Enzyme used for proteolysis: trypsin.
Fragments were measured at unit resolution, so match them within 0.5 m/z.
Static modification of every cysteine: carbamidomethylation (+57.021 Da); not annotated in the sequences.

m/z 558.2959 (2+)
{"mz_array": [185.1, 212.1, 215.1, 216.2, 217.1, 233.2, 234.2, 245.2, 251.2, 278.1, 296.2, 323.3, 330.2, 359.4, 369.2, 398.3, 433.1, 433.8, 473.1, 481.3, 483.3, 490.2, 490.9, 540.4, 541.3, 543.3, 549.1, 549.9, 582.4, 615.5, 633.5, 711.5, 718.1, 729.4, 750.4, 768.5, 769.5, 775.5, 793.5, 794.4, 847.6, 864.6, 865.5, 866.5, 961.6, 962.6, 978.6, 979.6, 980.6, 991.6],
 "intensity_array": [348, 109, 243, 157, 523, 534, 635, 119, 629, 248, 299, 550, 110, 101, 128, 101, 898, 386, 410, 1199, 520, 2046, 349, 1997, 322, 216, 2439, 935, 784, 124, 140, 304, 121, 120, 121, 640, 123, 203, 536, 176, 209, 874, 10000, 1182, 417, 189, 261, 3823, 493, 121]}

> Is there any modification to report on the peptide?
Yes. On the peptide: a heavy SILAC label on K1 and a heavy SILAC label on K10.

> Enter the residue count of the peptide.
A total of 10 residues.

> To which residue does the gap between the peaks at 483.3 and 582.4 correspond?
A gap of 99.1 fits valine (V), residue mass 99.1.

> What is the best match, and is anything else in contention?
K(+8)NPGEVCPAK(+8)
Est. probability: 99%
Other possibilities: none

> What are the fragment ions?
323.3 y3 | 483.3 y4 | 582.4 y5 | 711.5 y6 | 768.5 y7 | 865.5 y8 | 433.1 y8(2+) | 979.6 y9 | 490.2 y9(2+) | 251.2 b2 | 793.5 b7 | 847.6 y8-H2O | 233.2 b2-H2O | 234.2 b2-NH3 | 330.2 b3-H2O | 775.5 b7-H2O | 481.3 b9(2+) or y9-H2O(2+) | 549.1 parent-H2O(2+) | 769.5 y7 13C | 794.4 b7 13C | 866.5 y8 13C | 980.6 y9 13C